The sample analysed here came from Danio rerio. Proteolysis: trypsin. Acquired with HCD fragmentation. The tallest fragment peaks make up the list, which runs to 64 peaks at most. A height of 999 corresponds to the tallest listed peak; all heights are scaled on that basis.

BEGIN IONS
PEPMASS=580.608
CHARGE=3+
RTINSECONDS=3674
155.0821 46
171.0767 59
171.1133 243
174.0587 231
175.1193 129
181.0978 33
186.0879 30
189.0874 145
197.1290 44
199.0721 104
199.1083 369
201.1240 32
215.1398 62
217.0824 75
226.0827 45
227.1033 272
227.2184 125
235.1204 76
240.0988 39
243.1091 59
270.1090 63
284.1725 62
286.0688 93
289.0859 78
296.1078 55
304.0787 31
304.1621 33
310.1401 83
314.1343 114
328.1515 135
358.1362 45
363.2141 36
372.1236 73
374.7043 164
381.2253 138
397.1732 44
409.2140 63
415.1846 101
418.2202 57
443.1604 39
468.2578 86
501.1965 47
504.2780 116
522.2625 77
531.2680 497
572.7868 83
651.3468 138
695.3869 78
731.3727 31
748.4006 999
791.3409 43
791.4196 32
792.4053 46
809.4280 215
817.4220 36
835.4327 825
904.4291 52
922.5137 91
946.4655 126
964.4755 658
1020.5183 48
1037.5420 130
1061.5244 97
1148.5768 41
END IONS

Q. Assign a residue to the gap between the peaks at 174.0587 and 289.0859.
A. A residue mass of 115.0269, that of aspartate (D), matches the observed gap of 115.0272.

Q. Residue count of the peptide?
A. It contains 15 residues.

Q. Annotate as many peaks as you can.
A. 174.06 [b(1)]; 284.17 [y(2)]; 289.09 [b(2)]; 363.21 [y(3)-H2O]; 372.12 [b(3)-H2O]; 381.23 [y(3)]; 443.16 [b(4)-H2O]; 468.26 [y(4)]; 695.39 [y(6)]; 791.42 [y(7)-H2O]; 792.41 [y(7)-NH3]; 809.43 [y(7)]; 922.51 [y(8)]; 1020.52 [y(9)-NH3]; 1037.54 [y(9)]; 1148.58 [y(10)-NH3]

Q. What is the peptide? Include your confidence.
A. [+42.0106]-MDTANQDINLNSPHK (prob. 99%)

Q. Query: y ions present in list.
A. y2, y3, y4, y6, y7, y8 and y9.

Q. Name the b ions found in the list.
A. b1 and b2.

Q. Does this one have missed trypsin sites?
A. None were missed.

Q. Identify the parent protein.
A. Tpd52 like 2b isoform X1 (tpd52l2b, A0A8M9PWB5), residues 1 to 15.